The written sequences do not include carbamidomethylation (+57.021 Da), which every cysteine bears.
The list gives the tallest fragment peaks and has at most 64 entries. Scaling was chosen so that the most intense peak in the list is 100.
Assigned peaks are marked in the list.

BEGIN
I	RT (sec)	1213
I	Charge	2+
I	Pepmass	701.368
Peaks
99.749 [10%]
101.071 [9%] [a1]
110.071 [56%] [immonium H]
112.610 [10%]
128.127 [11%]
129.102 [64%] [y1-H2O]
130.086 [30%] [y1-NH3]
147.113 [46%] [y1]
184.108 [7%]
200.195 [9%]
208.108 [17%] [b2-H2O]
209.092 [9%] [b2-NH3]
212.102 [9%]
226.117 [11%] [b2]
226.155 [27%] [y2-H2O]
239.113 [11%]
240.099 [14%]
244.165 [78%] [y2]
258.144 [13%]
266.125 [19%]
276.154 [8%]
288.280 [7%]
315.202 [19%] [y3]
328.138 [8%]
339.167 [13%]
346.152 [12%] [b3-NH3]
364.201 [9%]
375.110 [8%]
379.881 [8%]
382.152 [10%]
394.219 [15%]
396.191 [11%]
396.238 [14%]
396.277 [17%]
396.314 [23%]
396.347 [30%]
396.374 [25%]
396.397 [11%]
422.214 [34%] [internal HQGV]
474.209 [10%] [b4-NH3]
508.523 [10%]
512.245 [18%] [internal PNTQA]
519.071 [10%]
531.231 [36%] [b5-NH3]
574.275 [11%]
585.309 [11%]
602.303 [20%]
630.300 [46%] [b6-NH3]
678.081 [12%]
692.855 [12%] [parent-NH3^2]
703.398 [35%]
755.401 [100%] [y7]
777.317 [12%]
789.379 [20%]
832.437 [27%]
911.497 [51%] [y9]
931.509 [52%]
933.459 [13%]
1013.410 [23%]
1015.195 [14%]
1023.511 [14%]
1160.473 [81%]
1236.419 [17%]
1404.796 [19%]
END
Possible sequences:
1. QPHQGVPNTQAPK (probable, 90%)
PTMs: none
Chemical formula: C60H96N20O19
Calculated mass: 1400.7161 Da
Explained intensity: 48%
Cleavages seen: 6 of 12
Neutral mass: 1400.721 Da

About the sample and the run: Organism(s): Schistosoma mansoni. Experimental condition: material: esophageal fragment of adult worm; time: adult, 45 days after mouse infection. The proteins had been digested by trypsin. Instrument for these spectra: Q Exactive HF.